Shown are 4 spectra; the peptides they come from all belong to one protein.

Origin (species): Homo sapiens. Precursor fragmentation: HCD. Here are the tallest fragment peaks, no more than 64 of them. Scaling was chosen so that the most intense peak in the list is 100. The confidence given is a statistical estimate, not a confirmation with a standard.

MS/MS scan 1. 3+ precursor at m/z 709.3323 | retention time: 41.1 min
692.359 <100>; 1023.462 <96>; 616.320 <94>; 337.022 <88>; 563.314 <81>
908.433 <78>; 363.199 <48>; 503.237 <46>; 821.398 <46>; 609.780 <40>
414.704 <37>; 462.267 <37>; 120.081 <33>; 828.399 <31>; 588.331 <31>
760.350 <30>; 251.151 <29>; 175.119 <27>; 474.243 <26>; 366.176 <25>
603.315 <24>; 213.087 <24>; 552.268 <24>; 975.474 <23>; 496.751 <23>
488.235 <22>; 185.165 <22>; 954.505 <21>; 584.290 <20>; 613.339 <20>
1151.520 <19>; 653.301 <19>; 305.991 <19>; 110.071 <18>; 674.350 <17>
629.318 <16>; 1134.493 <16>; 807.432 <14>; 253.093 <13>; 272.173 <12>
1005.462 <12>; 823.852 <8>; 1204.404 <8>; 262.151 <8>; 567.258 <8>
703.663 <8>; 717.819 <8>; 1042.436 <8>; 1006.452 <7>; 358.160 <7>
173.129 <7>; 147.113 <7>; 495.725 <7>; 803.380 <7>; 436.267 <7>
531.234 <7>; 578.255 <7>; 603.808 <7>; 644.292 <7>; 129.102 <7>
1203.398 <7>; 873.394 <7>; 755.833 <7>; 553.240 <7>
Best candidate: IHDHLPDFQDSEETVTSR (confidence 99%)
Identified fragments: Imm-H = 110.071, Imm-F = 120.081, y1 = 175.119, internal PD = 213.087, b2 = 251.151, internal HD = 253.093, y2 = 262.151, y3 = 363.199, b3 = 366.176, b7^2 = 414.704, y4 = 462.267, b8^2 = 488.235, b4 = 503.237, b9^2 = 552.268, y5 = 563.314, y10-H2O^2 = 567.258, b10^2 = 609.780, b5 = 616.320, b11-H2O^2 = 644.292, b11^2 = 653.301, y6-H2O = 674.350, y6 = 692.359, precursor-NH3^3 = 703.663, b12^2 = 717.819, y13^2 = 755.833, y7 = 821.398, b14-H2O^2 = 823.852, b7 = 828.399, b15-H2O^2 = 873.394, y8 = 908.433, b8 = 975.474, y9 = 1023.462, y10-NH3 = 1134.493, y10 = 1151.520

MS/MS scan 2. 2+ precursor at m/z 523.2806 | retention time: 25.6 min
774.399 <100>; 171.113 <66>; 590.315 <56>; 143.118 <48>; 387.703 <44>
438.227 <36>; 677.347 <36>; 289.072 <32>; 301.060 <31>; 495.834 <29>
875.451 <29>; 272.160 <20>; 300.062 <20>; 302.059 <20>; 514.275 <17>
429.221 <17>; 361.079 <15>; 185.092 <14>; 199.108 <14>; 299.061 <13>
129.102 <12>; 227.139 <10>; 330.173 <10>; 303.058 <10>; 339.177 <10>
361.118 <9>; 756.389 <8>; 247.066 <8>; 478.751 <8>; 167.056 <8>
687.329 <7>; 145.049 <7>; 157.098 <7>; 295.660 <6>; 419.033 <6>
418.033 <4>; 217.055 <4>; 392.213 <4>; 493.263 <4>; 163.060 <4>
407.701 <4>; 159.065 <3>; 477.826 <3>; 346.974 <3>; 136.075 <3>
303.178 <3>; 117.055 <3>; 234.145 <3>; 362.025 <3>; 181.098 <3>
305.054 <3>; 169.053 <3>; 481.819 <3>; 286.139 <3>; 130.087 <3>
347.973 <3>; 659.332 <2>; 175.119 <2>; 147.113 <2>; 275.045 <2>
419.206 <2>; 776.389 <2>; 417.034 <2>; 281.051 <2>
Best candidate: AVTPSPTSASK (confidence 99%)
Identified fragments: y1-H2O = 129.102, y1-NH3 = 130.087, a2 = 143.118, y1 = 147.113, internal PS-CO = 157.098, b2 = 171.113, internal TP-H2O = 181.098, internal PS = 185.092, internal TP = 199.108, y2 = 234.145, b3 = 272.160, internal TPS = 286.139, y6^2 = 295.660, y7-H2O^2 = 330.173, y7^2 = 339.177, y8^2 = 387.703, y4 = 392.213, y9-H2O^2 = 429.221, y9^2 = 438.227, y10-H2O^2 = 478.751, y5 = 493.263, precursor-H2O^2 = 514.275, y6 = 590.315, y7-H2O = 659.332, y7 = 677.347, y8-H2O = 756.389, y8 = 774.399, y9 = 875.451

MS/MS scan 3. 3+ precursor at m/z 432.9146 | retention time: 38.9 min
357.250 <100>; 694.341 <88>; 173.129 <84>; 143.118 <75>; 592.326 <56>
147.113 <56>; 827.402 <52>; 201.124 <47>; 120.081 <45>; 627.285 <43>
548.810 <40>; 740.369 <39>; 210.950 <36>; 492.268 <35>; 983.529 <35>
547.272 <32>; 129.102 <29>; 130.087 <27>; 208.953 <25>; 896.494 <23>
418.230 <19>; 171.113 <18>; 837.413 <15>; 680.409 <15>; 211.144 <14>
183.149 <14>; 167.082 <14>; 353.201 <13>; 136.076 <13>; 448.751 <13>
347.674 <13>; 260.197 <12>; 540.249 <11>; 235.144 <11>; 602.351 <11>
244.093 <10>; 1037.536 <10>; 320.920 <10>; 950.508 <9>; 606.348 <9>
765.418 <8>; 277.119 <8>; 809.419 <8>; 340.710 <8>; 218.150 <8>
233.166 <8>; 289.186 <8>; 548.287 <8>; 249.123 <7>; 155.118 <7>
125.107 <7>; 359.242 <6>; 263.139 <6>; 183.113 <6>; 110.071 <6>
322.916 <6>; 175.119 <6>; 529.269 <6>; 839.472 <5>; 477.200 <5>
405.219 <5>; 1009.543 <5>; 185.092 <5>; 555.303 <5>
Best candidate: LSLSGGGPRDPLK (confidence 99%)
Identified fragments: y1-H2O = 129.102, y1-NH3 = 130.087, y1 = 147.113, a2 = 173.129, b2-H2O = 183.113, internal PL-CO = 183.149, b2 = 201.124, internal PL = 211.144, y2 = 260.197, y3 = 357.250, y9^2 = 448.751, y10^2 = 492.268, y11^2 = 548.810, y12^2 = 592.326, y8 = 839.472, y9 = 896.494, y10 = 983.529, a11 = 1009.543, b11 = 1037.536

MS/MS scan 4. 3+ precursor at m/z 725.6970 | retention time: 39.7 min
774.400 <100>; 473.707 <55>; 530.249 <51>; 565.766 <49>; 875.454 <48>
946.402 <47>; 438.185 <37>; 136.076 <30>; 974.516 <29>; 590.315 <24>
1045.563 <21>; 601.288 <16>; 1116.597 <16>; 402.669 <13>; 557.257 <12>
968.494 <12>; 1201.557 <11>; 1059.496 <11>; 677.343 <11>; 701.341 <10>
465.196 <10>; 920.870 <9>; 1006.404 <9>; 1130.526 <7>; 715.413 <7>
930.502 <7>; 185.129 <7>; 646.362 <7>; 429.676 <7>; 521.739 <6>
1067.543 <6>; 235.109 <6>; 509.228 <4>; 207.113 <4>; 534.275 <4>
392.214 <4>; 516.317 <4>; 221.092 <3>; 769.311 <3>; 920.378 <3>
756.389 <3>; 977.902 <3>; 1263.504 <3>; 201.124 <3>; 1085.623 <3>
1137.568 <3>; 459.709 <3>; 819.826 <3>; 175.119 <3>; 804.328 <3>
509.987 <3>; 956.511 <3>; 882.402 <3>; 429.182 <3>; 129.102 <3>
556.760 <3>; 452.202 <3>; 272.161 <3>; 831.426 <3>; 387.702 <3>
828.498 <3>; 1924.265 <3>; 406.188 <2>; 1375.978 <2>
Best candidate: RM(+15.99)DQEQAALAAVTPSPTSASK (confidence 99%)
Identified fragments: y1-H2O = 129.102, internal AL = 185.129, internal VT = 201.124, internal AVT = 272.161, y8^2 = 387.702, y4 = 392.214, b6^2 = 402.669, b7-H2O^2 = 429.182, b7-NH3^2 = 429.676, b7^2 = 438.185, b8-NH3^2 = 465.196, b8^2 = 473.707, b9-NH3^2 = 521.739, b9^2 = 530.249, b10-H2O^2 = 556.760, b10-NH3^2 = 557.257, b10^2 = 565.766, y6 = 590.315, b11^2 = 601.288, y7 = 677.343, b13^2 = 701.341, y8-H2O = 756.389, y8 = 774.400, b6 = 804.328, y9 = 875.454, b8-CH4SO = 882.402, b8 = 946.402, y10-H2O = 956.511, y10 = 974.516, y11 = 1045.563, b9 = 1059.496, y12 = 1116.597, b10 = 1130.526, b11-CH4SO = 1137.568, b11 = 1201.557

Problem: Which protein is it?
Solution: Cytoplasmic polyadenylation element-binding protein 1 (CPEB1, Q9BZB8).

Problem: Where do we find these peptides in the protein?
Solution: IHDHLPDFQDSEETVTSR (58-75), LSLSGGGPRDPLK (214-226), RMDQEQAALAAVTPSPTSASK (232-252), AVTPSPTSASK (242-252).

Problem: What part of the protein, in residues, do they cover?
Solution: Coverage by residue: 52 of 566 (9%).